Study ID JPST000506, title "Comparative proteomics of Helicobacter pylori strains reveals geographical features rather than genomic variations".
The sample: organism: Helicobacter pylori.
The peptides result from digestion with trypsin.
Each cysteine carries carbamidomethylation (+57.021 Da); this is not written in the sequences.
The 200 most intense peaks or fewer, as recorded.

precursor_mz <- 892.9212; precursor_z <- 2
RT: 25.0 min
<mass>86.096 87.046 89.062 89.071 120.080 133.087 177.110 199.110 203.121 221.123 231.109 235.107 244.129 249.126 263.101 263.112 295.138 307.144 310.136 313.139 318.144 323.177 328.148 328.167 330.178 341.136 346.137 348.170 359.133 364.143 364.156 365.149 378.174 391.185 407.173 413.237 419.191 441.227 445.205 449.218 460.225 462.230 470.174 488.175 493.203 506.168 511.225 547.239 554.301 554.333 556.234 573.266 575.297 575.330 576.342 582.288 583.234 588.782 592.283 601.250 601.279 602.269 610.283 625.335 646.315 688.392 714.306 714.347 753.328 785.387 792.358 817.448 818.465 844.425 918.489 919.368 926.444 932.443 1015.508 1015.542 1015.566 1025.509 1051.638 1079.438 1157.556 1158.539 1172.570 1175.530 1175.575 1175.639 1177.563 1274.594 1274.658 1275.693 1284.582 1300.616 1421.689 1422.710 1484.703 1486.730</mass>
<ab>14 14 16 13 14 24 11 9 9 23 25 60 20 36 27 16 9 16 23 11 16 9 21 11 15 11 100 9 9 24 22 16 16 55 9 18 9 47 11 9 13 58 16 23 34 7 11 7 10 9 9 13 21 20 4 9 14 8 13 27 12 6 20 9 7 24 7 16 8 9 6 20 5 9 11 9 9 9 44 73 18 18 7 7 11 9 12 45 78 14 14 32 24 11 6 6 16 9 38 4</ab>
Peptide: DFTFVCPTEIIAFD[-18.0106]K (very likely, 90%)
Mods: dehydration on D14
Mass error: -11.9 ppm
Bonds covered: 11 of 14
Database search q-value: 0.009
Protein: Alkyl hydroperoxide reductase C (ahpC, P21762)
Species: Helicobacter pylori
Neutral mass: 1783.828 Da
Peaks accounted for: 86.096 -> imm(L/I), 120.080 -> imm(F), 235.107 -> a2, 244.129 -> y2, 263.101 -> b2, 310.136 -> internal-PTE-H2O, 328.148 -> internal-PTE, 346.137 -> b3-H2O, 364.156 -> b3, 407.173 -> internal-FVC, 445.205 -> y4-NH3, 462.230 -> y4, 493.203 -> b4-H2O, 511.225 -> b4, 575.330 -> y5, 582.288 -> a5, 592.283 -> b5-H2O, 610.283 -> b5, 688.392 -> y6, 817.448 -> y7, 918.489 -> y8, 1015.542 -> y9, 1079.438 -> b9-H2O, 1157.556 -> y10-H2O, 1158.539 -> y10-NH3, 1175.575 -> y10, 1274.658 -> y11, 1421.689 -> y12